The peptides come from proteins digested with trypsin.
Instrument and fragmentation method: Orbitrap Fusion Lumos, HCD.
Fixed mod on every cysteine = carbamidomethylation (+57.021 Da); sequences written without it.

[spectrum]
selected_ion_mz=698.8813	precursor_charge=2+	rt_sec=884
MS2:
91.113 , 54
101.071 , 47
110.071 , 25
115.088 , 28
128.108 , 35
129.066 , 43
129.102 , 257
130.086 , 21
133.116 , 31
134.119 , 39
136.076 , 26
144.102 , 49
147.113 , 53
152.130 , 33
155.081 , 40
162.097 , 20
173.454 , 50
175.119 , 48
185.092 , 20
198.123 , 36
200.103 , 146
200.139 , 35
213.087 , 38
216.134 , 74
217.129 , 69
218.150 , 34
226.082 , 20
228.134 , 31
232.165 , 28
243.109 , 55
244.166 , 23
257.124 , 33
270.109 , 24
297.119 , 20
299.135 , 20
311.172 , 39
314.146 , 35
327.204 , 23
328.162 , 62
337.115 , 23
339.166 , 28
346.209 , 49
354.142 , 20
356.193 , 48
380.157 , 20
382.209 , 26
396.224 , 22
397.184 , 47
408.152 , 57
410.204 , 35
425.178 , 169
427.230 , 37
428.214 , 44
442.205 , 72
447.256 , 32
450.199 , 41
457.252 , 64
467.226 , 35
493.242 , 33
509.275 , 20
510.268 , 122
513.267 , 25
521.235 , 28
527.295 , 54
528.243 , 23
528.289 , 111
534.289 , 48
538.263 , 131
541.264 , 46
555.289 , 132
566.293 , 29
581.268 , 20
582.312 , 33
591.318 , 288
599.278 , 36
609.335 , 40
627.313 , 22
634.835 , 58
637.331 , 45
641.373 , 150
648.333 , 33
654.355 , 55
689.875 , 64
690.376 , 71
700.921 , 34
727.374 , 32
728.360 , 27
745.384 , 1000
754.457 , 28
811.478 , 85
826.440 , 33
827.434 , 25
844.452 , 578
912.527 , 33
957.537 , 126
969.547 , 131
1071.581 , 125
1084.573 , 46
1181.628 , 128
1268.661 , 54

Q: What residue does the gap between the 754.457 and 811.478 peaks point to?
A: The peaks are 57.021 apart, matching glycine (G) with residue mass 57.021.

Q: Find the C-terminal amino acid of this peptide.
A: R (arginine).

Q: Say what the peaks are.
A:
mz,ion
175.119,y1
457.252,y5
528.289,y6
641.373,y7
754.457,y8
811.478,y9
912.527,y10
969.547,y11
1084.573,y12
1181.628,y13
591.318,y13(2+)
1268.661,y14
634.835,y14(2+)
216.134,b2
428.214,b4
582.312,y13-H2O(2+)
198.123,b2-H2O
410.204,b4-H2O
467.226,b5-H2O
689.875,precursor-H2O(2+)
270.109,internal PDG
541.264,internal PDGTGI
690.376,precursor-H2O(2+) iso1

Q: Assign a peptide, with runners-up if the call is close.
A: KSPDGTGIIAGGPAR
Match probability: 99%